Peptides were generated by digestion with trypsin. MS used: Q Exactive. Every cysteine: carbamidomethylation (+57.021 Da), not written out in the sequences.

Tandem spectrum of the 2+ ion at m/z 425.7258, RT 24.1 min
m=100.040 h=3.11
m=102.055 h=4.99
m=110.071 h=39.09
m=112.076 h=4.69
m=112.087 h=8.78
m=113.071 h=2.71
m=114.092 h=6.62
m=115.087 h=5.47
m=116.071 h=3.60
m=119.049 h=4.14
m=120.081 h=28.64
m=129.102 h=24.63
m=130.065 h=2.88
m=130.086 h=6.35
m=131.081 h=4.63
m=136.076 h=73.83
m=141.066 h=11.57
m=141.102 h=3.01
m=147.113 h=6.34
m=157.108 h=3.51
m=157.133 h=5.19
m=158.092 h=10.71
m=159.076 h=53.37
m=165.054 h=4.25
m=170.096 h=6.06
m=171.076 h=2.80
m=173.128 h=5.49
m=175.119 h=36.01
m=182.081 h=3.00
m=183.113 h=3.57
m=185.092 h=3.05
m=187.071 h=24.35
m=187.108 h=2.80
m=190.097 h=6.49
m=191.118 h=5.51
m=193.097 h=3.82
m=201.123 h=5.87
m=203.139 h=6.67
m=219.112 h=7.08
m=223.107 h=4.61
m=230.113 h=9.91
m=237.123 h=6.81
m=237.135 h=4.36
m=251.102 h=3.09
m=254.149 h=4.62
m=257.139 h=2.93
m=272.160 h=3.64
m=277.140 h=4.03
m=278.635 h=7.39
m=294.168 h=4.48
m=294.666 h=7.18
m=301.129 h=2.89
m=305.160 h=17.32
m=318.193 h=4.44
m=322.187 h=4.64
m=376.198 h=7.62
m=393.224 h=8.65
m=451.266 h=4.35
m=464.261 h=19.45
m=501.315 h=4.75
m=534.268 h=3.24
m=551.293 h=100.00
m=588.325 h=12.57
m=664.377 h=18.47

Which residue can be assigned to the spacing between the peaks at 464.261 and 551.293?
For a gap of 87.032, the match is serine (S), with residue mass 87.032.

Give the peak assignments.
175.119 y1, 322.187 y2, 393.224 y3, 464.261 y4, 551.293 y5, 664.377 y6, 187.071 b2, 157.108 y1-H2O, 158.092 y1-NH3, 305.160 y2-NH3, 376.198 y3-NH3, 534.268 y5-NH3, 159.076 a2, 272.160 a3, 173.128 int(IS-CO), 183.113 int(IS-H2O), 191.118 int(AF-CO), 201.123 int(IS), 219.112 int(AF), 230.113 int(SAA), 112.087 imm(R-NH3), 120.081 imm(F)

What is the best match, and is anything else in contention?
DAISAAFR 99%